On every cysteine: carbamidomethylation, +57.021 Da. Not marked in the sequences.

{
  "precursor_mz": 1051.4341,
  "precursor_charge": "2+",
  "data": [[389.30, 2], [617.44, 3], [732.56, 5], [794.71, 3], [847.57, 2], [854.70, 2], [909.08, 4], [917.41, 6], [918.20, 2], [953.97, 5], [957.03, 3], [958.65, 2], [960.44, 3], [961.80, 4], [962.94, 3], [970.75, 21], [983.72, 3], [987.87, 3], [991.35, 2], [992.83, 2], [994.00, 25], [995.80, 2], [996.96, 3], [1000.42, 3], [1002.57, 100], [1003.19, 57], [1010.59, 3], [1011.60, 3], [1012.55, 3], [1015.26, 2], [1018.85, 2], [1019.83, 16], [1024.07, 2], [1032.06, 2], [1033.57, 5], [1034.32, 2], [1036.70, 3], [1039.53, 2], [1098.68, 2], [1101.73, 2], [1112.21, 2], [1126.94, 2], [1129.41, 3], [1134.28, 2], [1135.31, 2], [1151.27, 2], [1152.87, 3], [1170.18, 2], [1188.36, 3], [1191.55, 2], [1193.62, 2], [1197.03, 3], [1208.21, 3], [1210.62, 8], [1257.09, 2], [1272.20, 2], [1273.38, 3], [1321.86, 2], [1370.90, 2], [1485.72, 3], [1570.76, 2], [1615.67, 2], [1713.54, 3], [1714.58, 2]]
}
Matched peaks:
| m/z | ion |
|---|---|
| 389.30 | y3 |
| 617.44 | y5 |
| 732.56 | y6 |
| 847.57 | y7 |
| 1002.57 | precursor-H3PO4++ |
| 1010.59 | b10-H3PO4 |
| 1193.62 | y10-NH3 |
| 1210.62 | y10 |
| 1485.72 | b13 |
| 1615.67 | b15-H3PO4 |
| 1713.54 | b15 |
| 1714.58 | b15 isotope |
Top candidate: AVGS(+79.97)HCSLSEM(+15.99)DDLDLTR (confidence 0.90); AVGSHCS(+79.97)LSEM(+15.99)DDLDLTR (confidence 0.10)
Localization is not certain.
Elemental formula: C80H133N24O36PS2
Calculated monoisotopic mass: 2100.8493 Da
Mass error: +2.0 ppm
Cleavages seen: 5 of 17
Source protein: Alkaline/neutral invertase CINV1 (CINV1, Q9LQF2)
Species: Arabidopsis thaliana

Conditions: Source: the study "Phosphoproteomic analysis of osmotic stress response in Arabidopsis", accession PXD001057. The sample was obtained from Arabidopsis thaliana. Conditions of this sample: strain: Columbia-0; genotype: wild type; time: 10 d growth, 5 min treatment; medium: modified Murashige and Skoog liquid medium with 1% sucrose; extract: soluble fraction, phosphopeptides enriched by TiO2; fraction: SCX fraction 7. Note that the instrument was LTQ Orbitrap. Low-resolution MS/MS; allow 0.5 m/z on fragment masses.